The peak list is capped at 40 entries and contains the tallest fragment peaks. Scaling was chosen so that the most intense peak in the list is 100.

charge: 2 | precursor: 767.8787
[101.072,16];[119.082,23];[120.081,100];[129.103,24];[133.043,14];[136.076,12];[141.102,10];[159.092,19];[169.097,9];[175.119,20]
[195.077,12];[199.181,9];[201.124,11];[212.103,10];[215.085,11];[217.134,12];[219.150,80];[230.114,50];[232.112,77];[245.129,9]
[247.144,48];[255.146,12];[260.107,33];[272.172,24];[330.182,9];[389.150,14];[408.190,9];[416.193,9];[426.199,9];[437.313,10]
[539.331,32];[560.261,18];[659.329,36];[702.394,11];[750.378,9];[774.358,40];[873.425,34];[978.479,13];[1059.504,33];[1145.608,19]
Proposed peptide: FVTQWVDVC(cam)QPR
Match confidence: 99%
Molecular formula: C69H103N19O19S; Monoisotopic mass: 1533.7398 Da; Intensity explained: 73%; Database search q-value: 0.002; Peptide ends: one end was not made by the enzyme
Interpreted peaks:
[101.072,16] immonium Q;[119.082,23] ?;[120.081,100] immonium F;[129.103,24] ?;[133.043,14] immonium C(cam);[136.076,12] ?;[141.102,10] ?;[159.092,19] immonium W;[169.097,9] ?;[175.119,20] y(1)
[195.077,12] ?;[199.181,9] ?;[201.124,11] internal VT;[212.103,10] internal TQ-18;[215.085,11] ?;[217.134,12] ?;[219.150,80] a(2);[230.114,50] internal TQ;[232.112,77] internal VC(cam)-28;[245.129,9] ?
[247.144,48] b(2);[255.146,12] y(2)-17;[260.107,33] internal VC(cam);[272.172,24] y(2);[330.182,9] b(3)-18;[389.150,14] ?;[408.190,9] ?;[416.193,9] internal TQW;[426.199,9] ?;[437.313,10] ?
[539.331,32] ?;[560.261,18] y(4);[659.329,36] y(5);[702.394,11] ?;[750.378,9] ?;[774.358,40] y(6);[873.425,34] y(7);[978.479,13] ?;[1059.504,33] y(8);[1145.608,19] ?

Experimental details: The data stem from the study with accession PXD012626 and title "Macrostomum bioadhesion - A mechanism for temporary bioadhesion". This sample is of Macrostomum lignano origin. Protease for the digest: trypsin. Setup: Q Exactive, HCD.